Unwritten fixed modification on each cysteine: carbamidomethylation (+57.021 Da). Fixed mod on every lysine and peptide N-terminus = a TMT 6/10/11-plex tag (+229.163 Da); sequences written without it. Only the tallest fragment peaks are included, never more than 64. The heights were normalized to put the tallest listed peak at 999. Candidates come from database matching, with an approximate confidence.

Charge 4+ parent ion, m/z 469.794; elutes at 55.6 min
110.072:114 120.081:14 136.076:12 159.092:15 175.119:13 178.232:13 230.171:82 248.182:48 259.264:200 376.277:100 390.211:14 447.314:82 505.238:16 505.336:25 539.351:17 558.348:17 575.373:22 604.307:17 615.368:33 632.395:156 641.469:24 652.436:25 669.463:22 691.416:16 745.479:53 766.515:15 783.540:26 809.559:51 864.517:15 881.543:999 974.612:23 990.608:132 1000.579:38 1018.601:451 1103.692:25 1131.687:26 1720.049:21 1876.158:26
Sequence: RLGLPDHIIGQAK
Confidence in the match: 99%
PTMs: only the fixed ones | Formula: C79[13C]8H148N22[15N]2O21 | Calculated monoisotopic mass: 1875.1460 Da | Explained intensity: 81% | Cleavages seen: 9 of 12 | Species: Bacillus subtilis | Stretches of unproven order: R1-L4
Peak labels: 376.277 (y1); 447.314 (y2); 575.373 (y3); 632.395 (y4); 745.479 (y5); 669.463 (b4); 766.515 (b5); 881.543 (b6); 1018.601 (b7); 1131.687 (b8); 558.348 (y3-NH3); 615.368 (y4-NH3); 539.351 (b3-NH3); 652.436 (b4-NH3); 864.517 (b6-NH3); 641.469 (a4); 990.608 (a7); 1103.692 (a8); 1876.158 (parent); 110.072 (immonium H); 230.171 (intact tag)

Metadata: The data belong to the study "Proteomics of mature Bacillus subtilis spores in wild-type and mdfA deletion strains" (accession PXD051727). The biological source of the sample is Bacillus subtilis PY79. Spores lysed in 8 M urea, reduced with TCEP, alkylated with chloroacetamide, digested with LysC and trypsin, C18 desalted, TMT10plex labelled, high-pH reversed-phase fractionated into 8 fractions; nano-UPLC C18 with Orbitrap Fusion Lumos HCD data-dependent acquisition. Conditions of this sample: strain: PY79; material: mature spores; extract: high pH reversed-phase peptide fraction; fraction: 7. For digestion, trypsin was used.